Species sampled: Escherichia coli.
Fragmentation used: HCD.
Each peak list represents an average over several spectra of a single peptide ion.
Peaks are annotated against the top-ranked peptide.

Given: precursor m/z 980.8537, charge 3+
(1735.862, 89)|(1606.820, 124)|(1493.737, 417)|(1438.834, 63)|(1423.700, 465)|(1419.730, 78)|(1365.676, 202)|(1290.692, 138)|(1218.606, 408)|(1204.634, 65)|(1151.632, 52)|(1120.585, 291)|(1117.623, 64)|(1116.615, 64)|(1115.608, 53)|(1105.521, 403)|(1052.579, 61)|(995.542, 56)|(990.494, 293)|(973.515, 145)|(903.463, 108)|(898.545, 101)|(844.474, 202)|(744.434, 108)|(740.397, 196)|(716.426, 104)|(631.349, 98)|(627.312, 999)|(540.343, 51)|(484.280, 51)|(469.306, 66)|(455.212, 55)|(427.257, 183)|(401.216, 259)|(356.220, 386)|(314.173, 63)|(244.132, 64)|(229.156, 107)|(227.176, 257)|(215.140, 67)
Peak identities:
ion	m/z
y(8)	844.47
y(9)	973.52
y(10)	1120.59
y(12)	1290.69
y(13)	1419.73
b(11)	1052.58
b(13)-18^2+	631.35
Best hit: LDGPVTGNGKIINELEGIFEGAGWNVIK
ID confidence: 90%
Other possibilities: none close
Mods: none
Bond coverage: 6 of 27
From protein: Pyruvate dehydrogenase E1 component (aceE, P0AFG8)
Taxon: Escherichia coli